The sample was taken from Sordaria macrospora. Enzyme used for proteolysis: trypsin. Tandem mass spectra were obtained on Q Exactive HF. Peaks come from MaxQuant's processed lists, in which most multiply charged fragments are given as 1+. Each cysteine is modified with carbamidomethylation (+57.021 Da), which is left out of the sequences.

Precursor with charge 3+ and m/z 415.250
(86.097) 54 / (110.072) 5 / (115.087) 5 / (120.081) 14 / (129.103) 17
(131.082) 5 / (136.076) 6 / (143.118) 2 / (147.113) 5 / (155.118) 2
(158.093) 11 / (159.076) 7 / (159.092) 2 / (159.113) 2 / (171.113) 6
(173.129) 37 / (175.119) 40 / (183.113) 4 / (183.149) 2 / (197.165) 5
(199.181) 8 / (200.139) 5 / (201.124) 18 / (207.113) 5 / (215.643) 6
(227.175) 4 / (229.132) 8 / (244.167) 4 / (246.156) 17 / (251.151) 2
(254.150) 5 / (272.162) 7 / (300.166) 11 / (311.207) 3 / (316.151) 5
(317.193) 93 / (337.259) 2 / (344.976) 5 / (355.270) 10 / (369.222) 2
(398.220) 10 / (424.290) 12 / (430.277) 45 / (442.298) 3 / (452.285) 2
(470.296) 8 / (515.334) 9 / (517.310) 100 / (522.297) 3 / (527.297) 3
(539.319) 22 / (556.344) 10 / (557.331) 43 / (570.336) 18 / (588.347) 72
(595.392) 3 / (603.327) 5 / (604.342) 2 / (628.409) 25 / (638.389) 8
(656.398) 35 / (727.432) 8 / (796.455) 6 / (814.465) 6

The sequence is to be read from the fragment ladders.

The precursor has m/z 415.250 and charge 3+, which gives a neutral mass of 1242.728 Da.

The y series is read from the C-terminus and starts from water plus a proton (19.018):
y1 175.119: +156.101 = R
y2 246.156: +71.037 = A
y3 317.193: +71.037 = A
y4 430.277: +113.084 = L/I
y5 517.310: +87.033 = S
y6 588.347: +71.037 = A
The whole peptide (MH+) lies 655.39 above the last y ion, matching a gap, not read here

b ladder from the N-terminus, baseline proton = 1.007:
b? 355.270: +354.263 = a gap, not read here
b? 470.296: +115.026 = D
b? 557.331: +87.035 = S
b? 656.398: +99.067 = V
b? 727.432: +71.034 = A
b? 814.465: +87.033 = S

That gives [354.263 Da]DSVASLAAR; these steps do not settle the rest. Read L as L or I.

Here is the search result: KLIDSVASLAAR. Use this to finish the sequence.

354.263 = KLI (calculated 354.263)
Total: 1242.730 Da calculated, 1242.728 Da from the precursor.

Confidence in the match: very strong, 99%
Peak annotations: immonium L/I = 86.097, int(AS-CO) = 131.082, int(VA-CO) = 143.118, y1-NH3 = 158.093, int(AS) = 159.076, int(VA) = 171.113, int(SL-CO) = 173.129, y1 = 175.119, int(SL-H2O) = 183.113, int(LI-CO) = 199.181, int(SL) = 201.124, y4(2+) = 215.643, int(LI) = 227.175, y2-NH3 = 229.132, y2 = 246.156, int(ASL-H2O) = 254.150, int(ASL) = 272.162, y3-NH3 = 300.166, int(IDS) = 316.151, y3 = 317.193, b3-H2O = 337.259, b3 = 355.270, y4 = 430.277, b4-H2O = 452.285, b4 = 470.296, y5 = 517.310, b5-H2O = 539.319, b5 = 557.331, y6-H2O = 570.336, y6 = 588.347, b6-H2O = 638.389, b6 = 656.398, b7 = 727.432, b8-H2O = 796.455, b8 = 814.465